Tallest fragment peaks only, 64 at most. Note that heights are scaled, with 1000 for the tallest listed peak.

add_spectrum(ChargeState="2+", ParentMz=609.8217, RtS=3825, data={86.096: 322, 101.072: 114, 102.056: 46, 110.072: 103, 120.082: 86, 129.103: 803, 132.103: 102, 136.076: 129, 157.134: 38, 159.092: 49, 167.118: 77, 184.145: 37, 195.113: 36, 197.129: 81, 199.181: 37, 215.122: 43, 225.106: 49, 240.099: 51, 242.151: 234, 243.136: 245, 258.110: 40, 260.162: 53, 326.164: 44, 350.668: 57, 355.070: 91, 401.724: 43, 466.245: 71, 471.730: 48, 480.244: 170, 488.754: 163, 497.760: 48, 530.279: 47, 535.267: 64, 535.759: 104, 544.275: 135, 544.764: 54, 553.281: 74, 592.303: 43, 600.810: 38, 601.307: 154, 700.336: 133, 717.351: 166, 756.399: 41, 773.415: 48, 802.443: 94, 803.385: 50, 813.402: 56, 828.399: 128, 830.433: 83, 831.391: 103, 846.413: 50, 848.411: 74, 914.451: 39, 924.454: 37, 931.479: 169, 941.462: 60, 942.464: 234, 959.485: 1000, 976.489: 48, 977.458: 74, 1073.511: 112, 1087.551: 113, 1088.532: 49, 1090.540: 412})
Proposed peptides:
* KMWRDLEQL, probability 0.80
* KWMRDLEQL, probability 0.15
Two adjacent residues could be the other way round.
Measured neutral mass: 1217.629 Da
Annotation, taking the likeliest candidate: imm(L/I) 86.096 | imm(Q) 101.072 | imm(E) 102.056 | y1 132.103 | imm(W) 159.092 | internal EQ-H2O 240.099 | y2-H2O 242.151 | y2-NH3 243.136 | internal EQ 258.110 | y2 260.162 | b5-NH3++ 350.668 | b7-NH3++ 471.730 | b7++ 480.244 | b8-H2O++ 535.267 | b8-NH3++ 535.759 | b8++ 544.275 | precursor-H2O++ 600.810 | precursor-NH3++ 601.307 | b5-NH3 700.336 | b5 717.351 | y6-NH3 756.399 | y6 773.415 | a6 802.443 | b6-NH3 813.402 | b6 830.433 | b7-H2O 941.462 | b7-NH3 942.464 | b7 959.485 | y8-NH3 1073.511 | b8 1087.551 | y8 1090.540

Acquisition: The sample was prepared from Homo sapiens. Conditions of this sample: extract: MHC class I immunoprecipitated peptides. Enzyme: none (no digestion step). The instrument in this experiment was orbitrap.